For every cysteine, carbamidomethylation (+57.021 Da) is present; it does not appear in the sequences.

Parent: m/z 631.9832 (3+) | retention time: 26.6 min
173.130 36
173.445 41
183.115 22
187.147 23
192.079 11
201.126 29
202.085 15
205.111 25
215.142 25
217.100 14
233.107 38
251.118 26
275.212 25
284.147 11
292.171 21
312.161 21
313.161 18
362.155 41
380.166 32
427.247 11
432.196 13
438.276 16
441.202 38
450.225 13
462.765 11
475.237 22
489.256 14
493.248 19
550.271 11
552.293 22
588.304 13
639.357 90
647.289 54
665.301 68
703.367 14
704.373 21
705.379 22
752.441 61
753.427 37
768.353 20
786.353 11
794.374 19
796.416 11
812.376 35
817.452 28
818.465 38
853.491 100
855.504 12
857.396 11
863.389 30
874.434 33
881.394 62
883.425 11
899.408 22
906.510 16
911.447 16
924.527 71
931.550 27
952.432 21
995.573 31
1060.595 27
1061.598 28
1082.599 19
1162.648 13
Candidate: [Acetyl]-AHEIGDFSAATLSNYKK
Probability: 0.85
Not ruled out: none
Monoisotopic mass: 1892.9268 Da | Cleavages seen: 14 of 16 | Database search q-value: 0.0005 | Source protein: FAD dependent oxidoreductase (fixC, D5REM2) | Species: Fusobacterium nucleatum | Precursor neutral mass: 1892.928 Da | Order taken from the database: A1-H2, S13-N14
Assignments: 275.212 [y2+] | 438.276 [y3+] | 639.357 [y5+] | 752.441 [y6+] | 853.491 [y7+] | 427.247 [y7++] | 924.527 [y8+] | 462.765 [y8++] | 995.573 [y9+] | 1082.599 [y10+] | 251.118 [b2+] | 380.166 [b3+] | 493.248 [b4+] | 550.271 [b5+] | 665.301 [b6+] | 812.376 [b7+] | 899.408 [b8+] | 874.434 [b16++] | 906.510 [y8-H2O+] | 233.107 [b2-H2O+] | 362.155 [b3-H2O+] | 475.237 [b4-H2O+] | 647.289 [b6-H2O+] | 881.394 [b8-H2O+] | 441.202 [b8-H2O++] | 952.432 [b9-H2O+] | 173.130 [internal-LS-CO] | 183.115 [internal-LS-H2O] | 187.147 [internal-TL-CO] | 201.126 [internal-LS] | 202.085 [internal-SN] | 215.142 [internal-TL] | 292.171 [internal-YK]

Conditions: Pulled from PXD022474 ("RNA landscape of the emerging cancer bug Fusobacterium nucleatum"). Derived from Fusobacterium nucleatum subsp. nucleatum ATCC 23726. Recorded for this sample: strain: ATCC 23726. The digestion used trypsin. Mass spectrometer: Orbitrap Fusion. Fragmentation method: HCD.